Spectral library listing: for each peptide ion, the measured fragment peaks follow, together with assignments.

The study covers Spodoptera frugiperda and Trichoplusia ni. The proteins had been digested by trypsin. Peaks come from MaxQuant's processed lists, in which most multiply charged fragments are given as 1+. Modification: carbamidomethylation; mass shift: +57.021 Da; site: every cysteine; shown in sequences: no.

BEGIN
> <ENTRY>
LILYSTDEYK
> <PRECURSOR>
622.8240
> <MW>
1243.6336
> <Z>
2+
       MZ        RA Annotation
-----------------------------
  129.102        63   y(1)-18
  130.086        30   y(1)-17
  136.076       189    imm(Y)
  147.113        69      y(1)
  199.181       999      a(2)
  217.082        31   int(TD)
  227.175       466      b(2)
  245.077        56   int(DE)
  249.160       144 int(LY-28)
  251.103        26   int(YS)
  277.155        64   int(LY)
  286.103        26 int(STD-18)
  292.165        21   y(2)-18
  304.114        34  int(STD)
  310.176       188      y(2)
  340.260        38      b(3)
  346.125        50  int(TDE)
  364.186        18  int(LYS)
  408.140        32  int(DEY)
  415.146        30
  421.208        90   y(3)-18
  433.157        72 int(STDE)
  439.219        69      y(3)
  467.177        26 int(YSTD)
  551.199        16
  554.246        65      y(4)
  560.198        18
  568.225        30
  578.209        30
  596.220        47
  655.293        80      y(5)
  691.294        18
  709.304        22
  724.315        21   y(6)-18
  742.325       256      y(6)
  887.380        24   y(7)-18
  905.388       230      y(7)
 1000.459        20   y(8)-18
 1018.472       277      y(8)
 1131.560        20      y(9)
END
P(correct): 99%

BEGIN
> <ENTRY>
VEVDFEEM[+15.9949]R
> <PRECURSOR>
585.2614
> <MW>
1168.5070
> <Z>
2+
       MZ        RA Annotation
-----------------------------
  110.072       950
  112.076       442
  120.081       318    imm(F)
  129.102       145
  136.076       122
  145.097       300
  147.113       106
  173.092       405
  175.108       368
  175.120       247      y(1)
  183.113       137
  195.088       101
  201.123       999      a(2)
  229.118       793      b(2)
  233.165        92
  246.145       235
  251.150        95
  258.156       146   y(2)-64
  267.109        86
  272.070       111
  286.176       228
  365.193        80
  387.198        96   y(3)-64
  516.241        95   y(4)-64
  519.268       144
  554.306        82
  554.784        79
  580.236        83      y(4)
  625.342       153
  663.309       416   y(5)-64
  727.305       144      y(5)
  771.424       143
  778.336       439   y(6)-64
  842.334       110      y(6)
  877.404       588   y(7)-64
  880.490        82
  908.485       119
  941.401       126      y(7)
 1006.447       111   y(8)-64
 1168.718        87
END
P(correct): 99%

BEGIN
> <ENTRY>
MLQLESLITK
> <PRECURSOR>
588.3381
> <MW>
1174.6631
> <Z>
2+
       MZ        RA Annotation
-----------------------------
  110.072       145
  116.071        99
  120.081       342
  129.066        77
  129.102       238   y(1)-18
  130.086       146   y(1)-17
  136.076       157
  147.113       226      y(1)
  172.115       340
  175.119       203
  183.055       184
  187.144       129 int(IT-28)
  197.128       173 int(IT-18)
  199.180        80
  201.123        93   int(SL)
  215.139       133   int(IT)
  217.137       999      a(2)
  225.123        80
  233.165       146
  242.150       170   int(LQ)
  244.191        89
  245.132       158      b(2)
  248.161       296      y(2)
  261.160        72
  330.165       127  int(LES)
  357.167       206
  361.244       149      y(3)
  373.190       119      b(3)
  423.187        74
  425.240        94
  443.250        84 int(LESL)
  536.271        87
  561.361       165      y(5)
  606.300        76
  690.403       197      y(6)
  799.473        89
  803.487       305      y(7)
  913.536       273   y(8)-18
  914.520       180   y(8)-17
  931.546       156      y(8)
END
P(correct): 99%